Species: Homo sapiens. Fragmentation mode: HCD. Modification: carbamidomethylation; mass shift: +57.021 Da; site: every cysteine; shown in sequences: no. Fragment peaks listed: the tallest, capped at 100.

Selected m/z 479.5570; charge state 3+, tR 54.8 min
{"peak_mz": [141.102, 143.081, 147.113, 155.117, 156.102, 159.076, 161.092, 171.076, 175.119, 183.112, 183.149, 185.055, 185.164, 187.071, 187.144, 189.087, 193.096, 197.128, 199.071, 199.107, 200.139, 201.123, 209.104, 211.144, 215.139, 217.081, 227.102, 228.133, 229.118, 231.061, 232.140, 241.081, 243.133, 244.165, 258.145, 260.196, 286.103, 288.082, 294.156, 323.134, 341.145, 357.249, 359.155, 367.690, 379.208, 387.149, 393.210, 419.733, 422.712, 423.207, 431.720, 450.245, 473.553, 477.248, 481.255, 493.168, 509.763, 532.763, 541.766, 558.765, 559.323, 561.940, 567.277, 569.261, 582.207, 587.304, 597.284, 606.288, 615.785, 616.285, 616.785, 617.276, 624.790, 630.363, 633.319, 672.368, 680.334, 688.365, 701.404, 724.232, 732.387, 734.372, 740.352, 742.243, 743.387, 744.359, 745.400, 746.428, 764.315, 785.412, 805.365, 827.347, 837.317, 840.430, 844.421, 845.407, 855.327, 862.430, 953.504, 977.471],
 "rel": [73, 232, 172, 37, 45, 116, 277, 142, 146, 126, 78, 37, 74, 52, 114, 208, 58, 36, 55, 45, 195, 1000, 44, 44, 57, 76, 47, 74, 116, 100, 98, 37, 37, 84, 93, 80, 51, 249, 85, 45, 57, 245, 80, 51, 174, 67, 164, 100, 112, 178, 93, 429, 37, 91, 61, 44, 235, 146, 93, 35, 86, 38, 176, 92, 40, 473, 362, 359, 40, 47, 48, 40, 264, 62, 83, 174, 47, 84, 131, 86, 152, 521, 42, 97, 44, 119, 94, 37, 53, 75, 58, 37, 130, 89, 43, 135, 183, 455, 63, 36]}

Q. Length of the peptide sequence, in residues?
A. Its length is 13 residues.

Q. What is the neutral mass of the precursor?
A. Result 1435.649 Da; calc: (m/z − 1.00728) × 3.

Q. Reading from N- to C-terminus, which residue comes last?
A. Arginine, written R.

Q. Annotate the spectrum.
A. 734.37 y6 | 587.30 y5 | 862.43 y7 | 450.25 y4 | 161.09 a2 | 624.79 y11++ | 288.08 internal-DDG | 509.76 y9++ | 189.09 b2 | 423.21 y7-NH3++ | 567.28 y10++ | 379.21 y3 | 175.12 y1 | 171.08 b2-H2O | 845.41 y7-NH3 | 232.14 y2 | 431.72 y7++ | 294.16 y5++ | 387.15 internal-DDGV | 481.26 y8++ | 286.10 b3-H2O | 367.69 y6++ | 616.79 y11-H2O++ iso2 | 616.29 y11-H2O++ iso1 | 615.79 y11-H2O++ | 473.55 precursor-H2O+++ | 558.77 y10-NH3++

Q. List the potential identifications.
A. STDDGVQFHAFGR
Probability: 99%
Alternative assignments: n/a

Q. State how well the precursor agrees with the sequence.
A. Using the theoretical m/z of 479.5566, one obtains an error of +0.8 ppm.

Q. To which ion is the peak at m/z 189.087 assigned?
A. mz=189.087; ion=b2; description=the first 2 residues (ST), charge 1+

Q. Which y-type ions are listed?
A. y1, y2, y3, y4, y5, y6, y7, y8, y9, y10 and y11.

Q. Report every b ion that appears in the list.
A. b2.